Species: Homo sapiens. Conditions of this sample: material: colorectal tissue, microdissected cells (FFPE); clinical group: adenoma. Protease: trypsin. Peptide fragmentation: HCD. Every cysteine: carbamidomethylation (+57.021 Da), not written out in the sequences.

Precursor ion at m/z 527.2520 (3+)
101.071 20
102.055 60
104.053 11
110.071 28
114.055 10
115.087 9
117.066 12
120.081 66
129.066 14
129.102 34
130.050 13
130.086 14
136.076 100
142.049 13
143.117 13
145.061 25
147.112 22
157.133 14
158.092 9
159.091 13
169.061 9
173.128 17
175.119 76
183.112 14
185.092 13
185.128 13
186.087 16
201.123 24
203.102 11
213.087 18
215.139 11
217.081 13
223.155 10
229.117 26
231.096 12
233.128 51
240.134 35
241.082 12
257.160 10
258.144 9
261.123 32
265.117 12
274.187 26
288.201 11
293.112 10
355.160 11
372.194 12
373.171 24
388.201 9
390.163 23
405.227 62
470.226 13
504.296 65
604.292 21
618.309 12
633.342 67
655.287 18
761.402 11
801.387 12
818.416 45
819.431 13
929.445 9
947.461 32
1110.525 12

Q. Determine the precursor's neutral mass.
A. Computed: 1578.734 Da. Method: (m/z − 1.00728) × 3.

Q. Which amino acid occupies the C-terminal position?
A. It is arginine (R).

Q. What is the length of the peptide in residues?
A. Number of residues: 14.

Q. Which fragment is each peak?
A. Q immonium (101.07), E immonium (102.06), M immonium (104.05), a2 (117.07), Y immonium (136.08), b2 (145.06), y1-NH3 (158.09), int SL-CO (173.13), y1 (175.12), int SL-H2O (183.11), int DP-CO (185.09), int GQ (186.09), int SL (201.12), int DP (213.09), int LD (229.12), int PY-CO (233.13), b3-H2O (240.13), y2-NH3 (257.16), b3 (258.14), int PY (261.12), int YE-CO (265.12), y2 (274.19), int YE (293.11), b4-H2O (355.16), y6-H2O^2 (372.19), b4 (373.17), y3-NH3 (388.20), int PYE (390.16), y3 (405.23), b5 (470.23), y4 (504.30), y10^2 (604.29), y5 (633.34), y6 (761.40), y7-NH3 (801.39), y7 (818.42), y8-H2O (929.45), y8 (947.46), y9 (1110.53)

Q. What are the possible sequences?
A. GSLDPYEGQEVMVR
ID confidence: 0.99